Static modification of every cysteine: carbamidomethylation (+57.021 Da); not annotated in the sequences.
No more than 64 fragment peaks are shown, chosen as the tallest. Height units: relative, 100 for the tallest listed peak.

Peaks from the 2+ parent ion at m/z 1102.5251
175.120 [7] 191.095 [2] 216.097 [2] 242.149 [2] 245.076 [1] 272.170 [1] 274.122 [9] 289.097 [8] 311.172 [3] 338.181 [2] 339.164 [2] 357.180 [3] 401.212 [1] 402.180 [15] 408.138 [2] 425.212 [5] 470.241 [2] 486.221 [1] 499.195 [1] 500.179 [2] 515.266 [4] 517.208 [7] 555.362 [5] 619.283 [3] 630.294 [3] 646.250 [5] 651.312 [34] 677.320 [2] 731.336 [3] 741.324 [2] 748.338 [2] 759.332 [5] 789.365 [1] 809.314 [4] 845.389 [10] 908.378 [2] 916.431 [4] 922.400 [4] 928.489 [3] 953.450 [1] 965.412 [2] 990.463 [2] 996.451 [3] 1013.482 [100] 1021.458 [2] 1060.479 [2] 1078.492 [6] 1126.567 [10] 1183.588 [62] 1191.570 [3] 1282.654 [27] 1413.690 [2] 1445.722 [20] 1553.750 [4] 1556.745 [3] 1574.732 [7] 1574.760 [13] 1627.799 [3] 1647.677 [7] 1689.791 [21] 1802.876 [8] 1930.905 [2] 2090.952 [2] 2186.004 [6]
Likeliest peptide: ICQLDEYVGLPAGHPESYR, secure, 99%
Formula: C97H146N26O31S; Calculated mass: 2203.0368 Da; Mass error: -0.5 ppm; Explained intensity: 85%; Bonds covered: 16 of 18; From protein: Glucosamine-6-phosphate deaminase (nagB, A0ABY3YYK0); Protein positions: 63-81; Precursor neutral mass: 2203.036 Da
Ion assignments:
175.12,y1
242.15,int. QL
245.08,int. DE
274.12,b2
289.10,int. CQ
338.18,y2
357.18,int. QLD
402.18,b3
408.14,int. DEY
425.21,y3
486.22,int. QLDE
515.27,b4
517.21,int. CQLD
630.29,b5
651.31,y5
731.34,a6
741.32,b6-H2O
759.33,b6
845.39,y7
916.43,y8
922.40,b7
996.45,y9-NH3
1013.48,y9
1021.46,b8
1060.48,b9-H2O
1078.49,b9
1126.57,y10
1183.59,y11
1191.57,b10
1282.65,y12
1445.72,y13
1553.75,b14
1556.75,y14-H2O
1574.76,y14
1689.79,y15
1802.88,y16
2090.95,y18

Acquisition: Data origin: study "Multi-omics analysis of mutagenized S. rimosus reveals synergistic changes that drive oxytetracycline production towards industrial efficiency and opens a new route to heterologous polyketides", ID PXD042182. Organism: Streptomyces rimosus subsp. rimosus. The enzyme used for digestion was trypsin. Mass spectrometer used: Q Exactive HF. Note that fragments of known charge are reported as if singly charged.